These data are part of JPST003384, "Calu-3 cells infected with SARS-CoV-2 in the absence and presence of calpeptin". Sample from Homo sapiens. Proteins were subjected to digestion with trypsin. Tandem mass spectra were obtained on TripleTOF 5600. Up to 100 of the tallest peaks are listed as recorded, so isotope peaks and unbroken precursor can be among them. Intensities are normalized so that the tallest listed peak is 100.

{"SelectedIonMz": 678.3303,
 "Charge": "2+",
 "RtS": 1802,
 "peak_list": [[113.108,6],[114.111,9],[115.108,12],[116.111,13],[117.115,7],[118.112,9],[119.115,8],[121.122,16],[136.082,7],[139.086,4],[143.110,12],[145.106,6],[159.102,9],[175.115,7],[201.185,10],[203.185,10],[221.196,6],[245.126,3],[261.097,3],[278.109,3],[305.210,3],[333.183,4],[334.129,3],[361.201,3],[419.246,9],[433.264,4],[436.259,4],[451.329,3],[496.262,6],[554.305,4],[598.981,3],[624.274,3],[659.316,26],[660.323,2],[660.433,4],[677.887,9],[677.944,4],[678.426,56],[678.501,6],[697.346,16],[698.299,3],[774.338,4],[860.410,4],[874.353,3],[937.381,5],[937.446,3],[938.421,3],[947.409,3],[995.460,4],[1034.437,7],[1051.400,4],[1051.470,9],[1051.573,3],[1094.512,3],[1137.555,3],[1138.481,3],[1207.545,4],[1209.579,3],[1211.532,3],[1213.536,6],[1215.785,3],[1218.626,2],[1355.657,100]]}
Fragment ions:
659.316 → y5
774.338 → y6
697.346 → b3
860.410 → b4
1094.512 → b6
245.126 → y2-NH3
1355.657 → parent
305.210 → cleaved tag
113.108 → reporter
114.111 → reporter
115.108 → reporter
116.111 → reporter
117.115 → reporter
118.112 → reporter
119.115 → reporter
121.122 → reporter
660.323 → y5 13C
Match: (+304.21)-NYDYYASR, 0.99
Elemental formula: C54[13C]7H86N15[15N]O19
Matched intensity: 46%
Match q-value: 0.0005
Protein match: 3'(2'),5'-bisphosphate nucleotidase 1 (BPNT1, O95861)
Location: 290-297
Taxon: Homo sapiens
Residues the ladder does not order: N1-Y2, Y5-A6, S7-R8